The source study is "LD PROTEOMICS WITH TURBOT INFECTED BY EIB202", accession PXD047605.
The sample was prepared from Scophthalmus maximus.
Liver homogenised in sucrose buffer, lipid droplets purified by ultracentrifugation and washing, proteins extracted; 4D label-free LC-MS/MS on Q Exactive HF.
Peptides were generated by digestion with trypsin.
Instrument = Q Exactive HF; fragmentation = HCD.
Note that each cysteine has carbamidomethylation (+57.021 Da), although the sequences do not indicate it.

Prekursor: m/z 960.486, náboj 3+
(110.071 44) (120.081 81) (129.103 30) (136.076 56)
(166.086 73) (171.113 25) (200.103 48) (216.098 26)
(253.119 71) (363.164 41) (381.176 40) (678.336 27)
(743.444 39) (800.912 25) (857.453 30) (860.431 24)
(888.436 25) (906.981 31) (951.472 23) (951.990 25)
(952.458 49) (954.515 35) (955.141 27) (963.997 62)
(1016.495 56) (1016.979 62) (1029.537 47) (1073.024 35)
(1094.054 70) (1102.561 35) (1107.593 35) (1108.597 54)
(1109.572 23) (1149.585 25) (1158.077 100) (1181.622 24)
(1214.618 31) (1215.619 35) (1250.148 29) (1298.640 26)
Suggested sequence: IGLPLTDQPLHHDYIVNMEQLAQSF
Match probability: 99%
PTMs: none; Elemental formula: C130H199N33O39S; Intensity explained: 60%; Bond coverage: 13 of 24; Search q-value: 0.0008; Precursor neutral mass: 2878.436 Da; Order not shown by the fragments: I1-G2, P4-Y14
Peak assignments: 166.086: y1; 253.119: y2; 381.176: y3; 1298.640: y22++; 171.113: b2; 800.912: b14++; 857.453: b15++; 906.981: b16++; 963.997: b17++; 1029.537: b18++; 1094.054: b19++; 1158.077: b20++; 1214.618: b21++; 1250.148: b22++; 363.164: y3-H2O; 1149.585: b20-NH3++; 200.103: internal AQ; 216.098: internal QS; 110.071: imm. H; 120.081: imm. F; 136.076: imm. Y